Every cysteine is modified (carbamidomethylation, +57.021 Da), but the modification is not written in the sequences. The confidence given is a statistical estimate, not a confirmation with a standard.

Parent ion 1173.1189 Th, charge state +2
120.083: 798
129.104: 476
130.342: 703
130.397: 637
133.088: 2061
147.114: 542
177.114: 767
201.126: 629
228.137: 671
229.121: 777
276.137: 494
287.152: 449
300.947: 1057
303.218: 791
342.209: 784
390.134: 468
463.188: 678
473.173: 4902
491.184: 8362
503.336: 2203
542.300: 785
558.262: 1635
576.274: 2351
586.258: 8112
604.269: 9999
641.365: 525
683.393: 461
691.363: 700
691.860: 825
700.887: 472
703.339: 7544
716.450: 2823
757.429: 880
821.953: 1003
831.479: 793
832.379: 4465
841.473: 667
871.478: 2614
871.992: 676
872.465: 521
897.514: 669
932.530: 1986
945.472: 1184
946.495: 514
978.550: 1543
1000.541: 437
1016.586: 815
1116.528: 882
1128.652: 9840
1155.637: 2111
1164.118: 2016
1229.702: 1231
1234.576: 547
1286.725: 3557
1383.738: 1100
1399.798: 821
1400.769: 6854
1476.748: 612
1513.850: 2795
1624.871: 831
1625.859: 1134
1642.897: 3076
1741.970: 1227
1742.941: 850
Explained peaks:
m/z 147.114: y1 +K
m/z 303.218: y2 +R
m/z 503.336: y4 +SL
m/z 716.450: y6 +NV
m/z 831.479: y7 +D
m/z 932.530: y8 +T
m/z 1128.652: y10 +PV
m/z 1229.702: y11 +T
m/z 1286.725: y12 +G
m/z 1400.769: y13 +N
m/z 700.887: y13^2
m/z 1513.850: y14 +I
m/z 757.429: y14^2
m/z 1642.897: y15 +E
m/z 821.953: y15^2
m/z 1741.970: y16 +V
m/z 978.550: y18^2 +TI
m/z 390.134: b3 +[Gln->pyro-Glu]-QYD
m/z 491.184: b4 +T
m/z 604.269: b5 +I
m/z 703.339: b6 +V
m/z 832.379: b7 +E
m/z 945.472: b8 +I
m/z 1116.528: b10 +NG
m/z 129.104: y1-H2O
m/z 1383.738: y13-NH3
m/z 1625.859: y15-NH3
m/z 473.173: b4-H2O
m/z 586.258: b5-H2O
m/z 463.188: a4
m/z 576.274: a5
m/z 1164.118: precursor-H2O^2
m/z 201.126: int(VT)
m/z 228.137: int(IN)
m/z 229.121: int(VE)
m/z 342.209: int(IVE)
What it could be:
- [Gln->pyro-Glu]-QYDTIVEINGTPVTDNVSLRK [almost certain, 99%]
PTMs: cyclisation to pyroglutamate on the N-terminus
Chemical formula: C102H165N27O36
Mass error: +13.7 ppm
Explained intensity: 80%
Bond coverage: 15 of 20
Measured neutral mass: 2344.223 Da
Order not fixed by the main ion series: Q1-D3, P12-V13, N16-V17, S18-L19

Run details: The sample: material: bacterial cells; medium: meat simulation medium; time: exponential growth phase. The peptides result from digestion with trypsin. Spectra were acquired by HCD fragmentation; the instrument was Q Exactive HF-X.